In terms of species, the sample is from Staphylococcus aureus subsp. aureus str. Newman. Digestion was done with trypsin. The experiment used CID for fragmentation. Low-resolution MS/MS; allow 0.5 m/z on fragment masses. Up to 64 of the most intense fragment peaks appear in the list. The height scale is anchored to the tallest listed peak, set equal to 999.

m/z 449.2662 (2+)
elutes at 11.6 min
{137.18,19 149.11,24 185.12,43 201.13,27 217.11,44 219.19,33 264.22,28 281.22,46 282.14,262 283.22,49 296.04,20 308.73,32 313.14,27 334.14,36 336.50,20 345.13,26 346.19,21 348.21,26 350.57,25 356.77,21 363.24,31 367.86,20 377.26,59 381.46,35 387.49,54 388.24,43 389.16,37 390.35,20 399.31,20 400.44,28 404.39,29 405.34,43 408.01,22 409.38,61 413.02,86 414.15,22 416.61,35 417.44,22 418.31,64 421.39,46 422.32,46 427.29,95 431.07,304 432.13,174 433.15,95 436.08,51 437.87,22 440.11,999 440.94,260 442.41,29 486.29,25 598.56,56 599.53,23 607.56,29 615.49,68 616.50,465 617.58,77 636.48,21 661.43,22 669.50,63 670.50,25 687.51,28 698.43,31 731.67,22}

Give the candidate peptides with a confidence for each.
- R[Label:13C(6)15N(4)]DPTK[Label:13C(6)15N(2)]PR[Label:13C(6)15N(4)] (prob. 90%)

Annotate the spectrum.
185.12  y1
282.14  b2 or y2
418.31  y3
440.11  p-H2O++
616.50  y5
617.58  y5 iso1